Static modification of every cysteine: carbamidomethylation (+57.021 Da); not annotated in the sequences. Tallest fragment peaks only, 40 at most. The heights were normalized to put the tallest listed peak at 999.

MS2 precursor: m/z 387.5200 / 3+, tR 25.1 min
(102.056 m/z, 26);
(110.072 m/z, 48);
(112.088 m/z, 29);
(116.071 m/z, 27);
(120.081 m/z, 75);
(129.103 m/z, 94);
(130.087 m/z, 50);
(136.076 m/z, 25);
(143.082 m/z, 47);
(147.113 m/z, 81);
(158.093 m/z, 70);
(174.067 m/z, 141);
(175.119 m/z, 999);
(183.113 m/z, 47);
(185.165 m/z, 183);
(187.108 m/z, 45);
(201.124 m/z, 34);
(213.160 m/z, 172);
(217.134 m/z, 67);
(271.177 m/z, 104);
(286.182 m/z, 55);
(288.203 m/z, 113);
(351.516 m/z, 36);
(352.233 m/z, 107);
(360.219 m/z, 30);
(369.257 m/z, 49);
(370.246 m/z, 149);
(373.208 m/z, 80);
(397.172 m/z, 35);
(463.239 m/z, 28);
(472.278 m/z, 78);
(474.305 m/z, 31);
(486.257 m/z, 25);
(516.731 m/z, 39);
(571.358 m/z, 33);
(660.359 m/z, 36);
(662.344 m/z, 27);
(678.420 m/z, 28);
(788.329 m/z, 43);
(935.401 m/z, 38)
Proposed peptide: KPFEEHW[Dioxidation]R (probable, 85%)
Mods: dioxidation on W7 | Matched intensity: 40% | Bonds covered: 4 of 7 | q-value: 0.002 | Taxon: Homo sapiens
Interpreted peaks:
ion	m/z
imm. E	102.056
imm. H	110.072
imm. R-NH3	112.088
imm. F	120.081
y1-NH3	158.093
y1	175.119
y7++	516.731
y5	788.329
y6	935.401

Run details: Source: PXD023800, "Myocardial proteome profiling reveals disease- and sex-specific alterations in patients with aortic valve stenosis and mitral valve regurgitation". The sample was sourced from Homo sapiens. Recorded for this sample: run type: pooled QC; method: Q Exactive HF-X, label-free data-dependent acquisition, unfractionated. Digestion was done with trypsin. Fragmented using HCD.